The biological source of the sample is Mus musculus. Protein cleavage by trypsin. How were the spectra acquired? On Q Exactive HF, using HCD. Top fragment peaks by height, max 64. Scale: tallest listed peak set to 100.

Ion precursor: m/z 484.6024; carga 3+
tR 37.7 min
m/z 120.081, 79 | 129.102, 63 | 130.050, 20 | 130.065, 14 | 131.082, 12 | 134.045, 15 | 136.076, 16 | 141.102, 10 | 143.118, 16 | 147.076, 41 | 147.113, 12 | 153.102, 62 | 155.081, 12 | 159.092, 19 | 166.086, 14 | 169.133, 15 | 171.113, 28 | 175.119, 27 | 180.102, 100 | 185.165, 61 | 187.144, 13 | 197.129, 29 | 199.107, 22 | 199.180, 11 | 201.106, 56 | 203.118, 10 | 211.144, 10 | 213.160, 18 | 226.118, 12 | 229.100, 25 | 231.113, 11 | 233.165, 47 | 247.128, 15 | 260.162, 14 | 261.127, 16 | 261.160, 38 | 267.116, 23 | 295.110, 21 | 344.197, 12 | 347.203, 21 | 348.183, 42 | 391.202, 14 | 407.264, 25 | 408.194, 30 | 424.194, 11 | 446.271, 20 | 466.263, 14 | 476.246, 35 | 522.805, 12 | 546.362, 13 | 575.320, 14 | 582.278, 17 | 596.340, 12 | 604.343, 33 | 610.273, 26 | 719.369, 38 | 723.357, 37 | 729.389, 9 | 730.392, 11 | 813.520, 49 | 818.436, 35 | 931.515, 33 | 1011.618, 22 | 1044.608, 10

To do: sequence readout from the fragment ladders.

Precursor m/z 484.6024, charge 3+, neutral mass 1450.785 Da.

y ladder (C-terminus first), start = water + proton (19.018):
y1 175.119: +156.101 = R
y3 347.203: +172.084 = a mass that would fit A + T
y4 476.246: +129.043 = E
y5 604.343: +128.097 = K
y6 719.369: +115.026 = D
y7 818.436: +99.067 = V
y8 931.515: +113.079 = L/I
y9 1044.608: +113.093 = L/I
Final y -> MH+: 407.18 = an open gap

b series read N-terminus first; origin at a proton (1.007):
b2 261.127: +260.120 = a mass that would fit L/I + M(+15.99), or P + Y
b3 408.194: +147.067 = F

From these steps alone: {260.120}FLLVDKE{172.084}R. Any L could be I.

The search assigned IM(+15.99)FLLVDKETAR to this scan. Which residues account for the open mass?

260.120 Da is IM(+15.99), whose residues add up to 260.119.
172.084 Da is TA, whose residues add up to 172.085.
Total: 1450.785 Da calculated, 1450.785 Da from the precursor.

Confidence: confident
Peak annotations:
ion	m/z
Imm-F	120.081
y6	719.369
y7	818.436
y4	476.246
y5	604.343
y8	931.515
b3	408.194
b2-CH4SO	197.129
y1	175.119
y3	347.203
b2	261.127
y8^2	466.263
b3-CH4SO	344.197
y9^2	522.805
y10^2	596.340
y9	1044.608